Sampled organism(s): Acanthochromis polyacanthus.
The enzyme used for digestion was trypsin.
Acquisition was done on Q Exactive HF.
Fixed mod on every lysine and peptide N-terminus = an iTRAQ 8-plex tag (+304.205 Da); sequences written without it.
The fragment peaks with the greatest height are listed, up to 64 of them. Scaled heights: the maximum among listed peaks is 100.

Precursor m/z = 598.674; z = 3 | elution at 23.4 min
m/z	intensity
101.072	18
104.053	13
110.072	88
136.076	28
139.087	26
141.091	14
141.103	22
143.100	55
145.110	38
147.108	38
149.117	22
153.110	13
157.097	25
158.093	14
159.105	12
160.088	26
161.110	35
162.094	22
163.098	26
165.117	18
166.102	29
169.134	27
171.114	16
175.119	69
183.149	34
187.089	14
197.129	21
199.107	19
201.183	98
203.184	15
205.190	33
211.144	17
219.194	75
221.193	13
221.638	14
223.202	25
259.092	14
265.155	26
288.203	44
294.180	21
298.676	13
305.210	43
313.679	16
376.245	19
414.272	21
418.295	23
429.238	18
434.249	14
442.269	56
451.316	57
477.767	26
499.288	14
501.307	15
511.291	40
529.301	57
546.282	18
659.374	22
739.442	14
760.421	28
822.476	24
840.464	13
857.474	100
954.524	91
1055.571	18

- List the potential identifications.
  HSPLTPPTLEELR
Confidence: confident

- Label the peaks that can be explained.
  175.119 -> y1, 288.203 -> y2, 546.282 -> y4, 659.374 -> y5, 760.421 -> y6, 857.474 -> y7, 429.238 -> y7^2, 954.524 -> y8, 477.767 -> y8^2, 1055.571 -> y9, 442.269 -> b1, 221.638 -> b1^2, 529.301 -> b2, 265.155 -> b2^2, 313.679 -> b3^2, 739.442 -> b4, 158.093 -> y1-NH3, 511.291 -> b2-H2O, 822.476 -> b5-H2O, 414.272 -> a1, 501.307 -> a2, 171.114 -> internal-TP-CO, 183.149 -> internal-PL-CO, 199.107 -> internal-TP, 211.144 -> internal-PL, 259.092 -> internal-EE, 110.072 -> Imm-H, 305.210 -> whole tag